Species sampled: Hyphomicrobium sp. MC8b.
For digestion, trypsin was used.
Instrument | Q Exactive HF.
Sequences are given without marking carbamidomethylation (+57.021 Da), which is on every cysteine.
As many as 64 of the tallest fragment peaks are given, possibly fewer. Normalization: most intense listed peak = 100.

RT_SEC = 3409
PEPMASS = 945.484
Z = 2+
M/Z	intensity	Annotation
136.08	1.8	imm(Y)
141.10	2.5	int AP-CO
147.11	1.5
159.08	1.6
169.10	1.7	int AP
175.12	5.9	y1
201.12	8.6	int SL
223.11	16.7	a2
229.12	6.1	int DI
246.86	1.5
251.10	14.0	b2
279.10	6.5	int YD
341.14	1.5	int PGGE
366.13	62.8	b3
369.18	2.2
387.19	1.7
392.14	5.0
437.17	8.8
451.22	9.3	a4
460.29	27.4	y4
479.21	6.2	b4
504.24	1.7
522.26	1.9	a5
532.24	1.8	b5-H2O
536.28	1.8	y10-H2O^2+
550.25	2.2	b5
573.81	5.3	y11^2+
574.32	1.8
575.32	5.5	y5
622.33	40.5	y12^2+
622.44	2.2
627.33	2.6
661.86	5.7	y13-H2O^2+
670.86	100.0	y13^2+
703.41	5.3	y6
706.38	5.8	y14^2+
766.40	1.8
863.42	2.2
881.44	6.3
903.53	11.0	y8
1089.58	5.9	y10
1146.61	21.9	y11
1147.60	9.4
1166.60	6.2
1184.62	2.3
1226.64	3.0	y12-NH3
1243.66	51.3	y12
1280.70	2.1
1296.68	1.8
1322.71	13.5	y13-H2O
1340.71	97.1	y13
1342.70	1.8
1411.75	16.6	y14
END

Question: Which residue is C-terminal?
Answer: Arginine (R)

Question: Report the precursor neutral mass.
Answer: Subtract 1.00728 from the m/z and multiply the result by 2: 1888.953 Da.

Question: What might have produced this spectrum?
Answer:
1) SYDIAPPGGESLKDTLAR, very high